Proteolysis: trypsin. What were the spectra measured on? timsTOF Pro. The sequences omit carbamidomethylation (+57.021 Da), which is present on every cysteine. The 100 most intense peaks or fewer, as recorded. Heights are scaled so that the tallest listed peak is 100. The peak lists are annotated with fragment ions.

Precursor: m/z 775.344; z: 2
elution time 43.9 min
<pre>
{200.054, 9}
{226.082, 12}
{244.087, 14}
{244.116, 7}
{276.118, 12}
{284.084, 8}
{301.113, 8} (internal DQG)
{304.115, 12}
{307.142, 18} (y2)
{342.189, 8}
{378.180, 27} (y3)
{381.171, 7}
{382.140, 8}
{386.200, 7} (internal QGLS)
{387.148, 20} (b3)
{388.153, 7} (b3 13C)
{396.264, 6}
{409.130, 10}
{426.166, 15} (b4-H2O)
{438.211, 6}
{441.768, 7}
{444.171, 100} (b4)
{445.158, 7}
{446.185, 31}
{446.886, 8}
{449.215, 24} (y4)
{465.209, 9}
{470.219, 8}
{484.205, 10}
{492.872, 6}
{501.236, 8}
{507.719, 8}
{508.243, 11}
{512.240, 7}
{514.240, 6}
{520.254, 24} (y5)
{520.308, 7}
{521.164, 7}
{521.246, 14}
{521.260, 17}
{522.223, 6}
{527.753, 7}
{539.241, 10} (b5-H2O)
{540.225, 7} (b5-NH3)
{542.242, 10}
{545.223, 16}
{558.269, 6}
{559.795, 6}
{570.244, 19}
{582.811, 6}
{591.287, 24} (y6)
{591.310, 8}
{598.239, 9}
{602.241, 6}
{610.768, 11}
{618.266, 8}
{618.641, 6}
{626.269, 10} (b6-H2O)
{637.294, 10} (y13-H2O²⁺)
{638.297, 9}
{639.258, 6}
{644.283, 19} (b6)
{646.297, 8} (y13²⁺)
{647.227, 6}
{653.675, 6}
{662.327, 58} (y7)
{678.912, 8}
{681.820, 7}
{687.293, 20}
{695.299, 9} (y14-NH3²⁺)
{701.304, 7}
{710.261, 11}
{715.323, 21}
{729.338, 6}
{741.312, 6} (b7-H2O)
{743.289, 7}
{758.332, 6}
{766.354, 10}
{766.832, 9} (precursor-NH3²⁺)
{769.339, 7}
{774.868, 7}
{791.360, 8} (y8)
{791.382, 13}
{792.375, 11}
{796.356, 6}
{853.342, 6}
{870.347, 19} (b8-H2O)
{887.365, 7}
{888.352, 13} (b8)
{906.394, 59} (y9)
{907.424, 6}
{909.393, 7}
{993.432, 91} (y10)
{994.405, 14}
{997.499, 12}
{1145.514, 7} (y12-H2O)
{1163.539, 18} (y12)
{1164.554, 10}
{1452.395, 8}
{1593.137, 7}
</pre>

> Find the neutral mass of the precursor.
1548.673 Da = 2 × (m/z − 1.00728).

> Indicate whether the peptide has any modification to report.
Yes. Reportable: acetylation on the N-terminus.

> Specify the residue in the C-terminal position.
Lysine [K].

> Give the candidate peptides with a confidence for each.
1. [+42.0106]-TDQGLSDEAAAAACK [very high]

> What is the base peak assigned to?
The ion observed at m/z 444.171 is b4. It represents the first 4 residues (TDQG), charge 1+.

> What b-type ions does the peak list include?
b3, b4, b6 and b8.